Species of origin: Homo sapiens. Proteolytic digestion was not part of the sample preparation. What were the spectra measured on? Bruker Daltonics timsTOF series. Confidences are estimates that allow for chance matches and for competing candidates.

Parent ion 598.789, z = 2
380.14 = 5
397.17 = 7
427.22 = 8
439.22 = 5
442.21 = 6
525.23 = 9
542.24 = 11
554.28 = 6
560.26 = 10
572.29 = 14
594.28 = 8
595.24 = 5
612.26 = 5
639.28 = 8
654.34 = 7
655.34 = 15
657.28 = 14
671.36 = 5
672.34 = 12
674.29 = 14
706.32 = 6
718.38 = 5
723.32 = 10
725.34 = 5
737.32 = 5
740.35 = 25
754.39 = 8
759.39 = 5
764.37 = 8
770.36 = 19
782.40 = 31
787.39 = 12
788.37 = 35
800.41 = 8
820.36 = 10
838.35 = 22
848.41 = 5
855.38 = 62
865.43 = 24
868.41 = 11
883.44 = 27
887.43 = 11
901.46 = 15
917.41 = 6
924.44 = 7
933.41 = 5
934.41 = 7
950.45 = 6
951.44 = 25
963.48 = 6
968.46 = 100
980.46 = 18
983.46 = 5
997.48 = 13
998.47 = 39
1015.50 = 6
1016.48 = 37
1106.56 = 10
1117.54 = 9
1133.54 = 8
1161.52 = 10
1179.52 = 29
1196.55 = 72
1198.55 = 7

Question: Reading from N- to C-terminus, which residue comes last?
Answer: Tyrosine, written Y.

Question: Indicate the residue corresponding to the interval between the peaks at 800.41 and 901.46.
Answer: Measured gap 101.05 versus residue mass 101.05: a match to threonine (T).

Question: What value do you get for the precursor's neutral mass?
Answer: Mass (neutral) 1195.563 Da, computed as (m/z − 1.00728) × 2.

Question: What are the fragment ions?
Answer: y3-NH3 (380.14), y3 (397.17), b4-H2O (439.22), y4 (525.23), y5-NH3 (595.24), y5 (612.26), b6-H2O (654.34), b6-NH3 (655.34), b6 (672.34), y6-NH3 (723.32), y6 (740.35), b7-H2O (782.40), b7 (800.41), y7-NH3 (838.35), y7 (855.38), b8-H2O (883.44), b8 (901.46), y8-H2O (950.45), y8-NH3 (951.44), y8 (968.46), b9-H2O (997.48), b9-NH3 (998.47), b9 (1015.50)

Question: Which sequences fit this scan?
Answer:
1) EVLDKSQTNY (confident)

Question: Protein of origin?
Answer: EF-hand domain-containing family member C2 (EFHC2, Q5JST6), residues 88 to 97.

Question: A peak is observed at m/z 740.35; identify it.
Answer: Peak m/z 740.35 -> y6: the last 6 residues (KSQTNY), charge 1+.

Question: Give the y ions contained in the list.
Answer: y3, y4, y5, y6, y7 and y8.

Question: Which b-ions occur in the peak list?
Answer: b6, b7, b8 and b9.